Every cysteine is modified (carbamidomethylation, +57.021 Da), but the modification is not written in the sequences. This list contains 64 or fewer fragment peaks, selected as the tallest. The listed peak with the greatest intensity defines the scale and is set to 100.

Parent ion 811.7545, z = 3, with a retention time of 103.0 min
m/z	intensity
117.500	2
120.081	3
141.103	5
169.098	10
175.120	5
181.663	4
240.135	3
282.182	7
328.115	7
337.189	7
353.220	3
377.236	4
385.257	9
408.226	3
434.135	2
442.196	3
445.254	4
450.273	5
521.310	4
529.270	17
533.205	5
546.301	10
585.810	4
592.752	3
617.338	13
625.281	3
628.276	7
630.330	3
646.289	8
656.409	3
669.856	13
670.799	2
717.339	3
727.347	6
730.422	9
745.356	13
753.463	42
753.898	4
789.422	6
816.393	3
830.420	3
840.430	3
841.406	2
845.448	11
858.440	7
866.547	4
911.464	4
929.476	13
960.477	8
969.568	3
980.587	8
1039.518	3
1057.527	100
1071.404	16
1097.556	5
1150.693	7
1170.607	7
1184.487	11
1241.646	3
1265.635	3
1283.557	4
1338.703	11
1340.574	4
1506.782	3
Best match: HLDQMSDDEIVGLNIPTGIPLR 99%
Modified residues: none
Monoisotopic mass: 2432.2370 Da
Error: +1.9 ppm
Bond coverage: 11 of 21
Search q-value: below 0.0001
Protein: 2,3-bisphosphoglycerate-dependent phosphoglycerate mutase (gpmA, P9WIC9)
Position in protein: 193-214
Order taken from the database: H1-M5, S6-E9, T17-I19, P20-L21
Peaks accounted for:
175.120 → y(1)
385.257 → y(3)
656.409 → y(6)
753.463 → y(7)
377.236 → y(7)++
866.547 → y(8)
980.587 → y(9)
1150.693 → y(11)
625.281 → b(5)
1071.404 → b(9)
1184.487 → b(10)
592.752 → b(10)++
1283.557 → b(11)
1340.574 → b(12)
670.799 → b(12)++
727.347 → b(13)++

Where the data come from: Sample from Mycobacterium tuberculosis H37Rv. Protein digestion was performed with trypsin. What were the spectra measured on? Orbitrap Eclipse.